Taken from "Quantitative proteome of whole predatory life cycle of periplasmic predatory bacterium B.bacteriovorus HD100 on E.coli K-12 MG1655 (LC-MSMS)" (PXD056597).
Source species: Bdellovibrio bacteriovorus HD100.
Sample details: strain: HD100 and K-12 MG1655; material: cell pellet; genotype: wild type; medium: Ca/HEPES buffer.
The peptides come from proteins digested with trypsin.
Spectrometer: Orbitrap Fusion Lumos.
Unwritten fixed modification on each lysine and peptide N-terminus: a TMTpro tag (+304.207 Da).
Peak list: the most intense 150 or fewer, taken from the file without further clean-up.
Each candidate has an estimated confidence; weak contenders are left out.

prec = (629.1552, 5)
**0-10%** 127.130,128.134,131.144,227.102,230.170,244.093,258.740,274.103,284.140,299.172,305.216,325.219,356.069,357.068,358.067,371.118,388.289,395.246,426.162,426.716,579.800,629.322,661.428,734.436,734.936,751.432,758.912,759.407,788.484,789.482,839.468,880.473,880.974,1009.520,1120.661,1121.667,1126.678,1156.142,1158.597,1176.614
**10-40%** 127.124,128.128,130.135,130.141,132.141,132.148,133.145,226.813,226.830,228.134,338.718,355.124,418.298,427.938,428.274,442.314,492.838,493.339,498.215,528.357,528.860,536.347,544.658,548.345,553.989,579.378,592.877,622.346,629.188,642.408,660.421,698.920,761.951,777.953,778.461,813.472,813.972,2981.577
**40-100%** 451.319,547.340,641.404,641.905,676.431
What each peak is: {"451.319": "y1 +K", "442.314": "y2 2+ +K", "492.838": "y3 2+ +T", "528.357": "y4 2+ +A", "592.877": "y5 2+ +E", "641.404": "y6 2+ +P", "427.938": "y6 3+", "698.920": "y7 2+ +D", "734.436": "y8 2+ +A", "777.953": "y9 2+ +S", "813.472": "y10 2+ +A", "418.298": "b1 +I", "547.340": "b2 +E", "660.421": "b3 +I", "788.484": "b4 +Q", "1176.614": "b8", "1158.597": "b8-H2O", "227.102": "internal PE", "228.134": "internal IN", "244.093": "internal QD", "274.103": "internal DGT", "299.172": "internal NIA", "305.216": "intact tag", "127.124": "tag reporter", "127.130": "tag reporter", "128.128": "tag reporter", "128.134": "tag reporter", "130.135": "tag reporter", "130.141": "tag reporter", "131.144": "tag reporter", "132.141": "tag reporter", "132.148": "tag reporter", "133.145": "tag reporter", "428.274": "y6 3+ iso1", "493.339": "y3 2+ iso1", "528.860": "y4 2+ iso1", "548.345": "b2 iso1", "641.905": "y6 2+ iso1", "642.408": "y6 2+ iso2", "661.428": "b3 iso1", "734.936": "y8 2+ iso1", "778.461": "y9 2+ iso1", "789.482": "b4 iso1", "813.972": "y10 2+ iso1"}
Shortlist:
#1 IEIQDDGTINIASADPEATKK, 99%
Chemical formula: C118[13C]21H232N28[15N]6O46 | Precursor error: +0.3 ppm | Explained intensity: 64% | Bonds covered: 15 of 20 | From protein: Polyribonucleotide nucleotidyltransferase (pnp, Q6MMS2) | Measured neutral mass: 3140.740 Da